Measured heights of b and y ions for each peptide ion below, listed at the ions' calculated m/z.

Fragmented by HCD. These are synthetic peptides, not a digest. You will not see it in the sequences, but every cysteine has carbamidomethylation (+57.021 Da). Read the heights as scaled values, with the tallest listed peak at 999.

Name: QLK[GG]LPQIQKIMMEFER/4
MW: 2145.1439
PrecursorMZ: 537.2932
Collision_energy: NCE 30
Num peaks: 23
175.119 210 y1
226.119 450 y3(2+)
242.150 290 b2
304.162 200 y2
411.745 70 b6(2+)
451.230 609 y3
484.288 60 b3
517.267 819 y12(3+)
542.270 260 y8(2+)
580.273 639 y4
596.364 90 b9(2+)
606.299 240 y9(2+)
635.674 70 y14(3+)
652.906 90 b10(2+)
662.841 729 y10(2+)
673.369 120 y15(3+)
711.313 719 y5
726.871 200 y11(2+)
775.397 999 y12(2+)
842.354 659 y6
955.438 480 y7
1083.533 260 y8
1211.591 80 y9

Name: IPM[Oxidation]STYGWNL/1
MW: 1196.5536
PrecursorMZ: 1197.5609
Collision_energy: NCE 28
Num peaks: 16
211.144 60 b2
246.145 60 y2
358.180 110 b3
432.224 90 y3
445.212 160 b4
489.246 50 y4
546.259 300 b5
652.309 200 y5
709.323 569 b6
753.357 80 y6
766.344 390 b7
840.389 110 y7
952.423 599 b8
987.424 90 y8
1066.466 749 b9
1084.477 999 y9

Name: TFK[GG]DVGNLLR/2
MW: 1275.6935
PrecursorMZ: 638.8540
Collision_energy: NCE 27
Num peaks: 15
175.119 170 y1
249.123 160 b2
288.203 90 y2
401.287 60 y3
491.261 460 b3
514.796 969 y8(2+)
572.352 549 y5
588.330 300 y9(2+)
606.288 90 b4
671.420 350 y6
705.357 140 b5
786.447 999 y7
989.505 50 b8
1028.585 669 y8
1102.589 60 b9

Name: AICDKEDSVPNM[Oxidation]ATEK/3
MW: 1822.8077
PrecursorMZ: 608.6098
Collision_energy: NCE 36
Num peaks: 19
147.113 90 y1
185.128 150 b2
276.155 50 y2
345.159 80 b3
355.163 20 y6(2+)
377.203 100 y3
403.689 629 y7(2+)
448.240 110 y4
460.186 110 b4
588.281 30 b5
595.276 120 y5
709.319 240 y6
806.371 999 y7
820.351 30 y14(2+)
832.351 110 b7
905.440 10 y8
919.383 330 b8
1018.451 30 b9
1107.499 20 y10

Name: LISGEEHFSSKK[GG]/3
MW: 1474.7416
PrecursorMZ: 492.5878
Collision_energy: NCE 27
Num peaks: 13
227.175 80 b2
261.156 60 y1
424.225 30 y6(2+)
476.283 20 y3
488.746 30 y7(2+)
544.256 10 b10(2+)
563.315 50 y4
581.778 50 y9(2+)
625.294 999 y10(2+)
681.836 150 y11(2+)
710.383 60 y5
847.442 30 y6
976.485 10 y7

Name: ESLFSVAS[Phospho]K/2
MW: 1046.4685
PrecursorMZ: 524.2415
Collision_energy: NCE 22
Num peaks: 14
147.113 190 y1
217.082 150 b2
314.111 130 y2
330.166 100 b3
359.662 80 y6(2+)
385.148 220 y3
416.204 90 y7(2+)
459.720 30 y8(2+)
477.234 40 b4
484.217 240 y4
571.249 999 y5
718.317 609 y6
831.401 170 y7
918.433 50 y8